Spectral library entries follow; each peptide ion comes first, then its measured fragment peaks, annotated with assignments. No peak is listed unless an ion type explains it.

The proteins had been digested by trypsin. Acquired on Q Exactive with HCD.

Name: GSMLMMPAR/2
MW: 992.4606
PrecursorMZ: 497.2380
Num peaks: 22
70.07 44 imm P
86.10 97 imm L/I
104.05 100 imm M
112.09 4 imm R-NH3
117.07 4 a2
127.05 4 b2-H2O
141.10 7 internal-PA-CO
145.06 5 b2
158.09 6 y1-NH3
169.10 6 internal-PA
175.12 42 y1
217.14 18 internal-ML-CO
245.13 10 internal-ML
258.09 30 b3-H2O
276.10 11 b3
326.18 21 y3-NH3
343.21 23 y3
457.22 4 y4-NH3
474.25 30 y4
605.29 54 y5
718.37 22 y6
849.41 4 y7
Confidence: almost certain, 99%

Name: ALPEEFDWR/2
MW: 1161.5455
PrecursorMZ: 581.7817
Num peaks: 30
84.05 2 imm E-H2O
86.10 31 imm L/I
102.06 3 imm E
112.09 2 imm R-NH3
120.08 4 imm F
157.13 39 a2
158.09 2 y1-NH3
159.09 5 imm W
175.12 13 y1
185.13 7 b2
199.11 38 internal-PE-CO
227.10 21 internal-PE
259.09 2 internal-EE
303.15 1 y4-H2O++
344.17 6 y2-NH3
356.15 9 internal-PEE
361.20 100 y2
406.16 1 internal-EEF
476.23 5 y3
480.71 2 y7-H2O++
489.72 9 y7++
503.21 3 internal-PEEF
618.24 7 internal-PEEFD
623.30 12 y4
734.32 3 y5-H2O
752.34 32 y5
863.37 5 y6-H2O
864.36 4 y6-NH3
881.38 31 y6
978.43 20 y7
Confidence: almost certain, 99%